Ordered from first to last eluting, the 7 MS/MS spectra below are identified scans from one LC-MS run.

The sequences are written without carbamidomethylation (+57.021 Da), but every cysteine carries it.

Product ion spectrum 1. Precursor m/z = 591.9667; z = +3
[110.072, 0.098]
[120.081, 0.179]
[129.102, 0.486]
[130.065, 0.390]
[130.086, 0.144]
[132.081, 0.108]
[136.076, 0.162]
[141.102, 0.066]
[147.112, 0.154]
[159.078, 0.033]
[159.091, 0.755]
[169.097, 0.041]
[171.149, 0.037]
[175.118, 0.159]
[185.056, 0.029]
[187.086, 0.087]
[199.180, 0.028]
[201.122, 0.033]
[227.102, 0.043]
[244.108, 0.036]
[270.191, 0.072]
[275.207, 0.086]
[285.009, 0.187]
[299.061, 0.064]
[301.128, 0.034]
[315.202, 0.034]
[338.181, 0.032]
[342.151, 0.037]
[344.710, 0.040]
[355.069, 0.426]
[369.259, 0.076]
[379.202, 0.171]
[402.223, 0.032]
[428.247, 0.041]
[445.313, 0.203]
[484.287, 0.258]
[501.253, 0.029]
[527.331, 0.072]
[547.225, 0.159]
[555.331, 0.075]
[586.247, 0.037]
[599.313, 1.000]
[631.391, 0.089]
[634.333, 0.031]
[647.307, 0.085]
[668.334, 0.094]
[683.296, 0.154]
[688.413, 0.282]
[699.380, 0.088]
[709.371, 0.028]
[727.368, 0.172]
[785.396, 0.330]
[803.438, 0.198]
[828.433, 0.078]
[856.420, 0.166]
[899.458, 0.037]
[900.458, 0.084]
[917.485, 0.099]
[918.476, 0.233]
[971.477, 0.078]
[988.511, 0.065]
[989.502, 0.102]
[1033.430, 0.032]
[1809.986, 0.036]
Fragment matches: {"y1 +K": 147.112, "y2 +K": 275.207, "y4 +GL": 445.313, "y5 +W": 631.391, "y6 +G": 688.413, "y6^2+": 344.710, "y7 +D": 803.438, "y7^2+": 402.223, "y9 +AN[Deamidated]": 989.502, "b2 +RI": 270.191, "b3 +V": 369.259, "b4 +D": 484.287, "b5 +D": 599.313, "b6 +W": 785.396, "y1-18": 129.102, "y1-17": 130.086, "y8-18": 900.458, "int. GW": 244.108, "int. GWG": 301.128, "immonium W": 159.091}
Best match: RIVDDWAN[Deamidated]DGWGLKK
Certainty: 0.95
PTMs: deamidation on N8 | Theoretical neutral mass: 1772.8846 Da | Cleavages seen: 11 of 14 | Stretches of unproven order: R1-I2, A7-N8, G12-L13

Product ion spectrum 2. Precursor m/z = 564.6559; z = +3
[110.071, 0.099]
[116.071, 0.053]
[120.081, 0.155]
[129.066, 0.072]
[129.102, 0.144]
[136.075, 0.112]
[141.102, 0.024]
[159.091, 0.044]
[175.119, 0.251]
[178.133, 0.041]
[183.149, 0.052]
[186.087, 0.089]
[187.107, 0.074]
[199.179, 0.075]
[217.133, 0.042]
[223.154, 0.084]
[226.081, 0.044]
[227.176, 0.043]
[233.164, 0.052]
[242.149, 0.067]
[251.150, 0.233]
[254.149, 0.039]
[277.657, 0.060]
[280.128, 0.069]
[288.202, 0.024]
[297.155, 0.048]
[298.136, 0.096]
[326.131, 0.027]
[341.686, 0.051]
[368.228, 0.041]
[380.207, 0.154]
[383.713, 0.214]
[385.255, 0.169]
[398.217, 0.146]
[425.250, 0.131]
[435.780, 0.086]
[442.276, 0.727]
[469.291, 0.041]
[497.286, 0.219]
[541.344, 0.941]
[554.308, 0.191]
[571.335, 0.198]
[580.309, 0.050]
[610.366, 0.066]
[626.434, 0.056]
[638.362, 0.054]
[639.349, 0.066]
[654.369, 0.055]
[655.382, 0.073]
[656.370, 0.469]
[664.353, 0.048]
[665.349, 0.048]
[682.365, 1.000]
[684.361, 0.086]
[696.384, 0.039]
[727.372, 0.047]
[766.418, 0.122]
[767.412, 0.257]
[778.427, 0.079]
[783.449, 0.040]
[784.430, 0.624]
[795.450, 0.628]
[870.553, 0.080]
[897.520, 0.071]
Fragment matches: {"y1 +R": 175.119, "y2 +I": 288.202, "y3 +P": 385.255, "y4 +G": 442.276, "y5 +V": 541.344, "y6 +N[Deamidated]": 656.370, "y7 +Q": 784.430, "y8 +I": 897.520, "b2 +HL": 251.150, "b3 +F": 398.217, "b4 +V": 497.286, "b5 +G": 554.308, "b5^2+": 277.657, "b6 +Q": 682.365, "b6^2+": 341.686, "b7 +L": 795.450, "y3-17": 368.228, "y4-17": 425.250, "y6-17": 639.349, "b3-18": 380.207, "b6-18": 664.353, "b7-17": 778.427, "a2": 223.154, "a4": 469.291, "a6": 654.369, "int. GQ": 186.087, "int. LI-28": 199.179, "int. LI": 227.176, "int. QL": 242.149, "int. VGP": 254.149, "immonium H": 110.071, "immonium F": 120.081}
Best match: HLFVGQLIQN[Deamidated]VGPIR
Certainty: 0.98
PTMs: deamidation on N10 | Theoretical neutral mass: 1690.9519 Da | Cleavages seen: 13 of 14 | Stretches of unproven order: H1-L2

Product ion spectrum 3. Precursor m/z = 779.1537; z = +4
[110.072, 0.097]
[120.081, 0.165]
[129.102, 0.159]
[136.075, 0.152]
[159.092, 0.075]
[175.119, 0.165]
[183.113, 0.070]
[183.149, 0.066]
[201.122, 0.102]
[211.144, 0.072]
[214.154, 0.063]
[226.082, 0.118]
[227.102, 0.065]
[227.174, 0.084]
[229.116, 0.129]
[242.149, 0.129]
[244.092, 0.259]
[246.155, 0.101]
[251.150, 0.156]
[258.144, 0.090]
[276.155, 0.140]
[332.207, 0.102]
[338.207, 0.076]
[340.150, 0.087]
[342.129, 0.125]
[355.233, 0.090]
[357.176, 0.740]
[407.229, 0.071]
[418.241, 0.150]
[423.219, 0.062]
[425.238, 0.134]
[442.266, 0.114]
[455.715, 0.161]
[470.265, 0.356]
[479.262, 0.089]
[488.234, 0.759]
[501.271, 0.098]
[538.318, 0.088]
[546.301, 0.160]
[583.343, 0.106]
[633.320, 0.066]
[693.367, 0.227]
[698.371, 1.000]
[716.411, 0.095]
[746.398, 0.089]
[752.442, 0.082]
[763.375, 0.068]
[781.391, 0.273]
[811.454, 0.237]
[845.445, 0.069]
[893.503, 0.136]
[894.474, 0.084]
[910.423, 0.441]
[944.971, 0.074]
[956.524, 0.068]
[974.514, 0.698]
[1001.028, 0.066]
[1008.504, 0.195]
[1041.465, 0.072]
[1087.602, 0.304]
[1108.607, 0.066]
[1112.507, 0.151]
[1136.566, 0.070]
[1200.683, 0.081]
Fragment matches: {"y1 +R": 175.119, "y2 +A": 246.155, "y4 +TA": 418.241, "y5 +Q": 546.301, "y6 +F": 693.367, "y9 +DLS": 1008.504, "y10 +Q": 1136.566, "b2 +HL": 251.150, "b4 +VE": 479.262, "b7 +STN": 781.391, "b8 +E": 910.423, "b8^2+": 455.715, "b9 +M": 1041.465, "b10 +A": 1112.507, "b3-18": 332.207, "b7-18": 763.375, "int. LQD": 357.176, "int. PLKVWQ": 752.442, "immonium H": 110.072, "immonium F": 120.081, "immonium W": 159.092}
Best match: HLVESTNEMAPLKVWQLQDLSFQTAAR at M+1
Certainty: 0.90
PTMs: none | Theoretical neutral mass: 3111.5812 Da | Cleavages seen: 13 of 26 | Stretches of unproven order: H1-L2, V3-E4, S5-N7, P11-L17, D19-S21, T24-A25

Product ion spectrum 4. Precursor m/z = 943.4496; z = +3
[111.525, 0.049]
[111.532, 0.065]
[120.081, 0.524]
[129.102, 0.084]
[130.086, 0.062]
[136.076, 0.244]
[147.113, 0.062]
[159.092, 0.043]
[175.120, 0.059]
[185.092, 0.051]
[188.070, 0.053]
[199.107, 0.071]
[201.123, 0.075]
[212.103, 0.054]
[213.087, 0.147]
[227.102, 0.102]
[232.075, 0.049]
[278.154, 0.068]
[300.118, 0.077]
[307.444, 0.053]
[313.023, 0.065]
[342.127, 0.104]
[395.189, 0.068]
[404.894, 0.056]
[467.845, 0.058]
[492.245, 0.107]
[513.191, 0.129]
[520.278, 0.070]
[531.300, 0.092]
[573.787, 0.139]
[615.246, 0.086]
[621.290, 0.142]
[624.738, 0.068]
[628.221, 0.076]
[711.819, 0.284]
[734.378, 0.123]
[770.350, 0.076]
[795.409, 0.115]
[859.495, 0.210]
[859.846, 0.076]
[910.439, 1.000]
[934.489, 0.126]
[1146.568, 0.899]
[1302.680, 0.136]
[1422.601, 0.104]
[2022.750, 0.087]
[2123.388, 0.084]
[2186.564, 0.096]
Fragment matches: {"y1 +K": 147.113, "y2 +M": 278.154, "y4 +DV": 492.245, "y5 +E": 621.290, "y6 +L": 734.378, "y8 +SL": 934.489, "y10 +PD": 1146.568, "y10^2+": 573.787, "b4": 531.300, "b6 +TY": 795.409, "b7 +D": 910.439, "b12": 1422.601, "b12^2+": 711.819, "y1-18": 129.102, "y1-17": 130.086, "b2-17^2+": 120.081, "int. DP-28": 185.092, "int. PE-28": 199.107, "int. SL": 201.123, "int. DP": 213.087, "int. PE": 227.102, "int. PDS": 300.118, "int. DPE": 342.127, "int. PEDNG": 513.191, "immonium Y": 136.076}
Best match: RVFQTYDPEDNGFIPDSLLEDVMK
Certainty: 0.90
PTMs: none | Theoretical neutral mass: 2827.3375 Da | Cleavages seen: 11 of 23 | Stretches of unproven order: R1-Q4, T5-Y6, P8-G12, F13-I14, P15-D16, S17-L18, D21-V22

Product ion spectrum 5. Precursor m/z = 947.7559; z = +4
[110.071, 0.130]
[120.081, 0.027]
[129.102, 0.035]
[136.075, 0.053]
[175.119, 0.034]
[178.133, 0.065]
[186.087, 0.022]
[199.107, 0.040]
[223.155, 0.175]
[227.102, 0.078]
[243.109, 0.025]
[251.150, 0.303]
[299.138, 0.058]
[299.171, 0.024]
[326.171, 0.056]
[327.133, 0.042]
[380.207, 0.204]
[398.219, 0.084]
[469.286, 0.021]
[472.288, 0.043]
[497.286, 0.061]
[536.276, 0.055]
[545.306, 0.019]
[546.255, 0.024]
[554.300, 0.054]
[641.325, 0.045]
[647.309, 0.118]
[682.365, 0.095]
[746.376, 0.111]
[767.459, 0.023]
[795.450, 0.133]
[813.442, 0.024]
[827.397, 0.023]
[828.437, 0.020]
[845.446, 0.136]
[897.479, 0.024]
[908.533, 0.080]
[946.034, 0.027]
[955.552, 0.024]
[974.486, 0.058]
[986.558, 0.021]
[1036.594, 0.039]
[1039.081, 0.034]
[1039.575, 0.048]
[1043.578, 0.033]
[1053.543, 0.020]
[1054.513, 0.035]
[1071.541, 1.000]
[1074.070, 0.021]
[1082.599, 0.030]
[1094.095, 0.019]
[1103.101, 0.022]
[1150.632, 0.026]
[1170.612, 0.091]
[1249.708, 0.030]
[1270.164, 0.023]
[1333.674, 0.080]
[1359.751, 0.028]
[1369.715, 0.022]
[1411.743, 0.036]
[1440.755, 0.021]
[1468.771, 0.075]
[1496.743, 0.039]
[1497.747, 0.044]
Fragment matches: {"y1 +R": 175.119, "y4 +QNE": 546.255, "y5 +T": 647.309, "y6 +V": 746.376, "y7 +V": 845.446, "y8 +E": 974.486, "y9 +P": 1071.541, "y9^2+": 536.276, "y10 +V": 1170.612, "y11 +Y": 1333.674, "y12 +Y": 1496.743, "y21^2+": 1270.164, "y24^2+ +QNV": 1440.755, "b2 +HL": 251.150, "b3 +F": 398.219, "b4 +V": 497.286, "b5 +G": 554.300, "b6 +Q": 682.365, "b7 +L": 795.450, "b8 +I": 908.533, "b9 +Q": 1036.594, "b10 +N": 1150.632, "b11 +V": 1249.708, "b17^2+": 946.034, "b18^2+ +W": 1039.081, "b19^2+ +S": 1082.599, "y9-18": 1053.543, "y9-17": 1054.513, "b3-18": 380.207, "b19-17^2+": 1074.070, "a2": 223.155, "a7": 767.459, "int. GQ": 186.087, "int. PE-28": 199.107, "int. PE": 227.102, "int. QN": 243.109, "int. YY-28": 299.138, "int. GQL": 299.171, "int. VPE": 326.171, "int. YY": 327.133, "immonium H": 110.071, "immonium F": 120.081, "immonium Y": 136.075, "b18^2+ isotope": 1039.575, "y12 isotope": 1497.747}
Best match: HLFVGQLIQNVGPIRAFWSKYYVPEVVTQNER
Certainty: 0.99
PTMs: none | Theoretical neutral mass: 3786.9998 Da | Cleavages seen: 23 of 31 | Stretches of unproven order: H1-L2, G12-F17, Q29-E31

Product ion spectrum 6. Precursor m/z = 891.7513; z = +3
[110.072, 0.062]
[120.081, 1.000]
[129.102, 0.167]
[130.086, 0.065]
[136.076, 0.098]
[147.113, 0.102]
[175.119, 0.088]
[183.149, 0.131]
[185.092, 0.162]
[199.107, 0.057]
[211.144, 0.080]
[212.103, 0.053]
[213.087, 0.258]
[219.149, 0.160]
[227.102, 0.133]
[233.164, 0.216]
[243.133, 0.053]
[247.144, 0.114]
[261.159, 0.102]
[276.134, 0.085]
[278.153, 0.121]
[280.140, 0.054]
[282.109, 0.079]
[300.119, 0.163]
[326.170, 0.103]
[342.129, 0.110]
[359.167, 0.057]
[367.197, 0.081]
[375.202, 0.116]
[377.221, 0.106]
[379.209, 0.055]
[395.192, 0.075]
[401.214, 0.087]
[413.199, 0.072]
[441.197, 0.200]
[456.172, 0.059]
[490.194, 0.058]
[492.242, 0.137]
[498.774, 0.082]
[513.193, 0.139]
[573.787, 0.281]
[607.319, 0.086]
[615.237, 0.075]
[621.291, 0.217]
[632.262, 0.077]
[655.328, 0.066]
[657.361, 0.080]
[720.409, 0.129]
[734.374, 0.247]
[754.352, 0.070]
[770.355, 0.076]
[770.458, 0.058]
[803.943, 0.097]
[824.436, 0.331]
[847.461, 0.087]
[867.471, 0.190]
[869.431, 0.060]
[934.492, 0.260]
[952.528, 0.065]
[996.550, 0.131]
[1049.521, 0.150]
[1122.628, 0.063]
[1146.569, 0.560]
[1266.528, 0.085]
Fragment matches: {"y1 +K": 147.113, "y2 +M": 278.153, "y3 +V": 377.221, "y5 +ED": 621.291, "y6 +L": 734.374, "y7 +L": 847.461, "y8 +S": 934.492, "y9 +D": 1049.521, "y10 +P": 1146.569, "y10^2+": 573.787, "b2 +VF": 247.144, "b3 +Q": 375.202, "b11": 1266.528, "y1-18": 129.102, "y1-17": 130.086, "a2": 219.149, "int. IP-28": 183.149, "int. DP-28": 185.092, "int. PE-28": 199.107, "int. IP": 211.144, "int. DP": 213.087, "int. PE": 227.102, "int. FI-28": 233.164, "int. LE": 243.133, "int. FI": 261.159, "int. FQ": 276.134, "int. PDS-18": 282.109, "int. PDS": 300.119, "int. IPD": 326.170, "int. DPE": 342.129, "int. PEDN": 456.172, "int. PEDNG": 513.193, "int. PDSLLE": 655.328, "immonium F": 120.081, "immonium Y": 136.076}
Best match: VFQTYDPEDNGFIPDSLLEDVMK at M+1
Certainty: 0.90
PTMs: none | Theoretical neutral mass: 2671.2364 Da | Cleavages seen: 12 of 22 | Stretches of unproven order: V1-F2, T4-G11, F12-I13, E19-D20

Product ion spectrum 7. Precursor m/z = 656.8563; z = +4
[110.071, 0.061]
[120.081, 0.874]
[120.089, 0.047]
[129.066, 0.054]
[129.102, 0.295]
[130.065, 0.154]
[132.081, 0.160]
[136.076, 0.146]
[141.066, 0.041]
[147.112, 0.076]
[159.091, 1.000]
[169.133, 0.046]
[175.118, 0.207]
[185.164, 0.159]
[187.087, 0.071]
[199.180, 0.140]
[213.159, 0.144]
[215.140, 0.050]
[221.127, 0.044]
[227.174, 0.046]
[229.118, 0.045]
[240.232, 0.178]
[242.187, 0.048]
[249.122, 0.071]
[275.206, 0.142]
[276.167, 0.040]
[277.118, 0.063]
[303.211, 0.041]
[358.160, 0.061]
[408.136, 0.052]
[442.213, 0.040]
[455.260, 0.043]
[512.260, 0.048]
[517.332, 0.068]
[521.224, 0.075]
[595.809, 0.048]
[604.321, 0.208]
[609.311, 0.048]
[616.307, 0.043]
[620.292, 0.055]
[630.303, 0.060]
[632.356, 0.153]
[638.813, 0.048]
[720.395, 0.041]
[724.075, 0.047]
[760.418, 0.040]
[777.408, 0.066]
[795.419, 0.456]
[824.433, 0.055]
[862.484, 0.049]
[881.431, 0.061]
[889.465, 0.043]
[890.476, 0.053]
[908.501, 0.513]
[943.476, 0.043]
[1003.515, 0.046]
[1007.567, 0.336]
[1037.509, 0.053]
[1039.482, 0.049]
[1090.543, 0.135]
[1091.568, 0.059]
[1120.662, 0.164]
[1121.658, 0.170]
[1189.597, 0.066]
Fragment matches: {"y1 +K": 147.112, "y2 +K": 275.206, "y4 +EL": 517.332, "y5 +D": 632.356, "y6 +Y": 795.419, "y7 +L": 908.501, "y8 +V": 1007.567, "y9 +L": 1120.662, "b2 +GA": 129.066, "y1-18": 129.102, "y6-18": 777.408, "int. VL-28": 185.164, "int. VL": 213.159, "int. LK": 242.187, "int. DEL": 358.160, "int. YDE": 408.136, "int. LYDE": 521.224, "immonium F": 120.081, "immonium Y": 136.076, "immonium W": 159.091, "y9 isotope": 1121.658}
Best match: GAWSNVLRGMGGAFVLVLYDELKK at M+1
Certainty: 0.90
PTMs: none | Theoretical neutral mass: 2622.3992 Da | Cleavages seen: 9 of 23 | Stretches of unproven order: G1-A2, W3-V15, E21-L22

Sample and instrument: The sample was prepared from Homo sapiens. Proteolysis was carried out with trypsin. Fragmentation: HCD.